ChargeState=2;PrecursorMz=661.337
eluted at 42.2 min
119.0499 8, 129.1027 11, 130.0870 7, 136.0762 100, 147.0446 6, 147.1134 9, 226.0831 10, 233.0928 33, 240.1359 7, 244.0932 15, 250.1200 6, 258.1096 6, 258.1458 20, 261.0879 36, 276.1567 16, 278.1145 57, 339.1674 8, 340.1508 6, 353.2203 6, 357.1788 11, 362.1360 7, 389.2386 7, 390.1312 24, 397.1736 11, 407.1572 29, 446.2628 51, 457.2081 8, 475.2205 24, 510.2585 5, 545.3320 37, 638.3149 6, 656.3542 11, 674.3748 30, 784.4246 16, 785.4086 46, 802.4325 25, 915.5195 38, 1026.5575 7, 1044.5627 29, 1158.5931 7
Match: YNELQEVGLEK (99%)
Mods: none
Monoisotopic mass: 1320.6561 Da
Intensity explained: 82%
Backbone bonds with an ion: 9 of 10
Protein match: mRNA cap guanine-N(7) methyltransferase (RNMT, O43148)
Location: 153-163
Protein's organism: Homo sapiens
Precursor neutral mass: 1320.659 Da
Order taken from the database: Y1-N2
Marked peaks: 129.1027 y1-H2O, 130.0870 y1-NH3, 136.0762 imm. Y, 147.1134 y1, 226.0831 int. NE-H2O, 244.0932 int. NE, 250.1200 a2, 258.1096 int. QE, 258.1458 y2-H2O, 261.0879 b2-NH3, 276.1567 y2, 278.1145 b2, 339.1674 int. NEL-H2O, 357.1788 int. NEL, 389.2386 y3, 390.1312 b3-NH3, 407.1572 b3, 446.2628 y4, 545.3320 y5, 674.3748 y6, 784.4246 y7-H2O, 785.4086 y7-NH3, 802.4325 y7, 915.5195 y8, 1026.5575 y9-H2O, 1044.5627 y9

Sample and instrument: Source organism: Homo sapiens. Ion dissociation was performed by HCD.